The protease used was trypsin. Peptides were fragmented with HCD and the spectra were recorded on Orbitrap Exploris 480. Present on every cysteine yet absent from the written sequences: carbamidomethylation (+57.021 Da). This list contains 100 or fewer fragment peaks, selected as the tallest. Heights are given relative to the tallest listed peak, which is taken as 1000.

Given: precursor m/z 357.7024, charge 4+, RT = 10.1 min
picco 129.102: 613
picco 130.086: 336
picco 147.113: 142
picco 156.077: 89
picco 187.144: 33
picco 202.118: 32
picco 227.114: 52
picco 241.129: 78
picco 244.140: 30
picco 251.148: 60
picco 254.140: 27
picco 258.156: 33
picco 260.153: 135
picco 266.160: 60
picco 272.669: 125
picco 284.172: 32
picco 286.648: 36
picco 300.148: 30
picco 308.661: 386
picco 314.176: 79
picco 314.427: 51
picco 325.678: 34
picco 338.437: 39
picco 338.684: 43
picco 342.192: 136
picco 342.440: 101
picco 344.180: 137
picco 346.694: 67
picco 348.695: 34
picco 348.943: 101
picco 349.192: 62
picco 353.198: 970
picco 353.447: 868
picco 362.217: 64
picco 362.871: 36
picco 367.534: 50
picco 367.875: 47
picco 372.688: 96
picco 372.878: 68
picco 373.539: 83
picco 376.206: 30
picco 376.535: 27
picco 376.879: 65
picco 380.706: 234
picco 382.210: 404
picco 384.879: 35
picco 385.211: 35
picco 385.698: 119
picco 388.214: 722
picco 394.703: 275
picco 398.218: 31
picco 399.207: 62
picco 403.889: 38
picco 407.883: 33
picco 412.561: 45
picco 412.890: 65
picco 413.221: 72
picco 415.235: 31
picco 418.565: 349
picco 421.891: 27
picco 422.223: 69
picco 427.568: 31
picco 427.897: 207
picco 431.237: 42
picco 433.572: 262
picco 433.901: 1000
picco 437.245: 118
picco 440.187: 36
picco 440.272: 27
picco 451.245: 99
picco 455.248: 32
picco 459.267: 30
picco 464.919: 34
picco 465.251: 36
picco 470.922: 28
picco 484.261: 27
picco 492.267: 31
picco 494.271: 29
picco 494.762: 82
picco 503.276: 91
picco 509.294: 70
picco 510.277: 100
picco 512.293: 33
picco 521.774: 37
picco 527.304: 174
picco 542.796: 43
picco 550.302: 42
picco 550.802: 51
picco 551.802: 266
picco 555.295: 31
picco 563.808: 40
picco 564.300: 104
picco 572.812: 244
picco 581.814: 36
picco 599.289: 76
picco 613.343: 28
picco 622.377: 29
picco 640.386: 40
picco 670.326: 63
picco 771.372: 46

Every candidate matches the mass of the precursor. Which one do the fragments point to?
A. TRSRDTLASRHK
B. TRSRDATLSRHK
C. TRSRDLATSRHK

Selected: B, TRSRDATLSRHK.

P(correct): 0.99
Fragment ions: 129.102 y1-18; 130.086 y1-17; 147.113 y1; 241.129 b2-17; 244.140 internal RS; 251.148 b4^2; 258.156 b2; 266.160 y2-18; 284.172 y2; 300.148 b5-17^2; 308.661 b5^2; 344.180 b6^2; 353.198 parent-18^4; 353.447 parent-17^4; 362.217 y6-18^2; 382.210 b10^3; 385.698 b7-18^2; 394.703 b7^2; 427.897 b11^3; 440.272 y3; 451.245 b8^2; 455.248 y8-18^2; 484.261 b4-17; 494.762 b9^2; 509.294 y4-18; 510.277 y4-17; 527.304 y4; 563.808 b10-18^2; 564.300 b10-17^2; 572.812 b10^2; 599.289 b5-17; 622.377 y5-18; 640.386 y5; 670.326 b6-17; 771.372 b7-17